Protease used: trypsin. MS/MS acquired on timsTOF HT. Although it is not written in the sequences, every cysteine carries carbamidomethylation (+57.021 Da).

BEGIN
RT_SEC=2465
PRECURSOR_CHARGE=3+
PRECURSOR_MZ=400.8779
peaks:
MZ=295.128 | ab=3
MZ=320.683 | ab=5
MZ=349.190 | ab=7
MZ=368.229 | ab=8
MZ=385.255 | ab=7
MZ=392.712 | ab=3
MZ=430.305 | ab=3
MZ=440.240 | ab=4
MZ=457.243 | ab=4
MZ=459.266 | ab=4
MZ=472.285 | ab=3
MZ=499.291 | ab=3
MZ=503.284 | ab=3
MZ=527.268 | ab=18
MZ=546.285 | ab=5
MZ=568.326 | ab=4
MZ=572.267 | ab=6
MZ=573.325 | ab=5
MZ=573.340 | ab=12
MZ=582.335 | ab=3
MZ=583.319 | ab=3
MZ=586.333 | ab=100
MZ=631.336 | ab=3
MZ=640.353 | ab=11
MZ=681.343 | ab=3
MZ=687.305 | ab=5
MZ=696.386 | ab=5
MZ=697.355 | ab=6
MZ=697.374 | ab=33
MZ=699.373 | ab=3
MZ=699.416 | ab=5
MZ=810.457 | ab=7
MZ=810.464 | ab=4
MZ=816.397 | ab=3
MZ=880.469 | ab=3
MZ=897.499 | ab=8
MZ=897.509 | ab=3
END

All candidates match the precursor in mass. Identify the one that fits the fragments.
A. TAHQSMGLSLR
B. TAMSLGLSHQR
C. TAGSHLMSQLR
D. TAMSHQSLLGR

(B)
The number of matched b and y ions is 0 for A, 8 for B, 1 for C and 2 for D.

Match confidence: 99%
Peaks accounted for: 320.68 -> y5^2; 349.19 -> y6^2; 440.24 -> y3; 527.27 -> y4; 640.35 -> y5; 697.37 -> y6; 810.46 -> y7; 880.47 -> y8-NH3; 897.50 -> y8